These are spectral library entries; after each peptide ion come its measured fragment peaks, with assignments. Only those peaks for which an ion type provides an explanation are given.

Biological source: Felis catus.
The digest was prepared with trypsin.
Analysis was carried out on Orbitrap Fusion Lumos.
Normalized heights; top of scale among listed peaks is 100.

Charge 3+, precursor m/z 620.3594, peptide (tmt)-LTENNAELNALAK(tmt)
102.055 8 imm E
230.170 47 intact tag
299.171 10 int(LNA)
343.255 15 b1
376.276 100 y1
444.302 10 b2
447.313 71 y2
560.398 59 y3
573.345 20 b3
631.435 22 y4
687.389 25 b4
745.478 23 y5
773.432 9 a5
801.435 30 b5
858.565 8 y6
872.469 13 b6
973.513 12 a7
1001.513 50 b7
1114.590 10 b8
P(correct): 0.99

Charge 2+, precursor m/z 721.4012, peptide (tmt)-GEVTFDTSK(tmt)
230.170 85 intact tag
287.191 15 b1
376.275 37 y1
388.239 22 a2
416.233 57 b2
463.306 20 y2
487.307 17 a3
515.301 41 b3
564.354 87 y3
588.354 5 a4
598.337 5 b4-H2O
616.349 36 b4
679.380 25 y4
712.394 28 p-H2O²⁺
735.423 7 a5
763.417 18 b5
826.447 29 y5
878.443 100 b6
927.495 42 y6
979.490 14 b7
1026.563 23 y7
1048.518 4 b8-H2O
1066.524 9 b8
1155.608 12 y8
P(correct): 0.99

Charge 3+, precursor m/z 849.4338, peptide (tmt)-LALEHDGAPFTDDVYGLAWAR
110.071 69 imm H
120.080 18 imm F
136.075 18 imm Y
175.118 17 y1
230.170 73 intact tag
343.253 31 b1
397.241 22 b5²⁺
414.289 27 b2
415.208 18 y3-NH3
454.755 95 b6²⁺
483.265 90 b7²⁺
518.782 29 b8²⁺
576.229 34 int(PFTDD)
656.417 100 b4
691.357 21 b11²⁺
746.860 22 y13-H2O²⁺
836.441 52 y7
935.505 49 y8
965.527 46 b7
1036.563 23 b8
1165.559 33 y10
1266.598 26 y11
1510.722 46 y13
P(correct): 0.99

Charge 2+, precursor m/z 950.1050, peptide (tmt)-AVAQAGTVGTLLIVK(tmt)
230.170 100 intact tag
273.212 17 a1
301.207 43 b1
372.279 14 a2
376.275 55 y1
400.274 40 b2
471.311 30 b3
475.344 29 y2
588.426 21 y3
599.370 53 b4
670.406 21 b5
701.511 22 y4
828.477 17 b7
909.538 12 b8-H2O
927.541 18 b8
972.662 24 y7
984.565 14 b9
1311.773 11 b12
P(correct): 0.99

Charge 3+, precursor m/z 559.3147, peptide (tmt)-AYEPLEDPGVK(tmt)
102.055 5 imm E
136.075 3 imm Y
155.081 6 int(PG)
183.148 7 int(PL-CO)
211.143 3 int(PL)
230.169 100 intact tag
254.149 2 int(PGV)
270.108 4 int(DPG)
301.207 6 b1
315.212 32 y4²⁺
340.186 4 int(EPL)
376.275 42 y1
436.275 2 a2
455.213 6 int(PLED)
464.269 14 b2
475.343 15 y2
532.364 39 y3
565.317 10 a3
593.311 78 b3
629.416 52 y4
690.364 10 b4
744.443 6 y5
775.453 8 a5
803.447 19 b5
873.481 3 y6
904.495 3 a6
932.490 9 b6
1047.515 26 b7
P(correct): 0.99

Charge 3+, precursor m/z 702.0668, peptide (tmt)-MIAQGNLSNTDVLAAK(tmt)
199.070 4 int(TD-H2O)
202.081 8 int(SN)
216.097 12 int(NT)
217.081 4 int(TD)
230.169 22 intact tag
303.129 4 int(SNT)
313.113 6 int(NTD-H2O)
331.123 4 int(NTD)
361.209 14 b1
376.274 46 y1
418.156 7 int(SNTD)
447.311 81 y2
474.293 26 b2
518.348 100 y3
545.330 37 b3
631.432 79 y4
645.394 4 a4
673.388 38 b4
730.409 20 b5
730.500 17 y5
816.455 10 a6
827.426 4 b6-NH3
844.451 78 b6
845.528 14 y6
929.540 8 y7-NH3
946.571 7 y7
957.535 48 b7
1026.558 5 b8-H2O
1027.543 5 b8-NH3
1044.566 27 b8
1060.615 5 y8
1158.608 7 b9
1374.680 12 b11
P(correct): 0.99